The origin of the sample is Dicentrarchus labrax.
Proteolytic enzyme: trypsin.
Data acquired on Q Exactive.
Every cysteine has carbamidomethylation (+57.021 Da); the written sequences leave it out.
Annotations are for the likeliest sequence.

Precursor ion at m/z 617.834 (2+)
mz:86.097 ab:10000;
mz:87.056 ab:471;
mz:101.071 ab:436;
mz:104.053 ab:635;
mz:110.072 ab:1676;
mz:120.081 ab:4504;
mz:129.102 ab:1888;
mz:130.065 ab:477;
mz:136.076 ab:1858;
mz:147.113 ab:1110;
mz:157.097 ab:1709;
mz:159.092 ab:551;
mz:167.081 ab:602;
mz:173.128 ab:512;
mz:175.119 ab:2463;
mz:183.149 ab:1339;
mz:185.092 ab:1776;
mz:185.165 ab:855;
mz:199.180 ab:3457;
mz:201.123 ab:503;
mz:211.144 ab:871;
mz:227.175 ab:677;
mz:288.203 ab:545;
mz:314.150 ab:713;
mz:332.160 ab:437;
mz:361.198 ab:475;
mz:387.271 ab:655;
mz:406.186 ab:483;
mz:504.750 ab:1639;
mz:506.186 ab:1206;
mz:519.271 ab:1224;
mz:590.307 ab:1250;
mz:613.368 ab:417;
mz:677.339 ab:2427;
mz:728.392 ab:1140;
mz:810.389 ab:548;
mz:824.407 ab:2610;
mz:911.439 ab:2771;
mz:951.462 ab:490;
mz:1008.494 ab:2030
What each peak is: 175.12 (y1), 406.19 (y3), 519.27 (y4), 590.31 (y5), 677.34 (y6), 824.41 (y7), 911.44 (y8), 1008.49 (y9), 504.75 (y9 2+), 227.18 (b2), 199.18 (a2), 157.10 (int PS-CO), 167.08 (int PS-H2O), 183.15 (int LP-CO), 185.09 (int PS), 211.14 (int LP), 314.15 (int PSF-H2O), 332.16 (int PSF), 86.10 (imm(L/I)), 120.08 (imm(F))
Peptide call: LLPSFSALCAR
ID confidence: 0.99
Other candidates: nothing close
Mods: only the fixed ones | Elemental formula: C55H91N15O15S | Theoretical neutral mass: 1233.6540 Da | Backbone bonds with an ion: 8 of 10 | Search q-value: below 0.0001 | Organism: Dicentrarchus labrax | Precursor neutral mass: 1233.653 Da